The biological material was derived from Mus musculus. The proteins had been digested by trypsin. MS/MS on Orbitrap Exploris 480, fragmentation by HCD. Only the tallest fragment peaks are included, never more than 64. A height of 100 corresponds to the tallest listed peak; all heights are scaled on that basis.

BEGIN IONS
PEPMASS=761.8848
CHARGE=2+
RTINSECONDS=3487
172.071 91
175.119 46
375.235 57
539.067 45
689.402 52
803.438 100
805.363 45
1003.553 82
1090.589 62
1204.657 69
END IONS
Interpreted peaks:
b2 172.071
y1 175.119
y3 375.235
y7 803.438
y9 1003.553
y10 1090.589
Candidate peptides:
  GNFNSTVNNTVTVR | 0.99
Precursor mass error: +1.0 ppm | Bonds covered: 6 of 13 | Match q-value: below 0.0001 | Protein: Dedicator of cytokinesis protein 10 (Dock10, Q8BZN6) | Residues: 191-204 | Taxon: Mus musculus | Observed mass: 1521.755 Da